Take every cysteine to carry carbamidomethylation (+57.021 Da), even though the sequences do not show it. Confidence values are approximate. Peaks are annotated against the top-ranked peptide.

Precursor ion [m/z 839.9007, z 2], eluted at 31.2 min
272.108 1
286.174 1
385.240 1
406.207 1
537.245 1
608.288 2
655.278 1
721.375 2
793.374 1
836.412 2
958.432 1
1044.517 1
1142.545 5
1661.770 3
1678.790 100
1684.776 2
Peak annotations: 406.207 is y3; 537.245 is y4; 608.288 is y5; 721.375 is y6; 836.412 is y7; 958.432 is b8; 1142.545 is b10; 1678.790 is p
ID: TNNRLEDDIAMCVK (confidence 90%)
Monoisotopic mass: 1677.7814 Da
Mass error: +3.2 ppm
Intensity explained: 90%
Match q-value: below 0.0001
Measured neutral mass: 1677.787 Da

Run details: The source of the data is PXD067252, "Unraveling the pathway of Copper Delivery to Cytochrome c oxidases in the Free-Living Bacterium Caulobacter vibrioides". Sample origin: Caulobacter vibrioides NA1000. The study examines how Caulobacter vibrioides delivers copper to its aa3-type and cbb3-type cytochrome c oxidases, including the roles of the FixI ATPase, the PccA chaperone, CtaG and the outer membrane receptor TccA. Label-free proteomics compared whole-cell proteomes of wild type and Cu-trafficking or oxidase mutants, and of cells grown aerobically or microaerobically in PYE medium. The sample: strain: NA1000; material: whole cells. The enzyme used for digestion was trypsin. Data were collected on timsTOF Pro.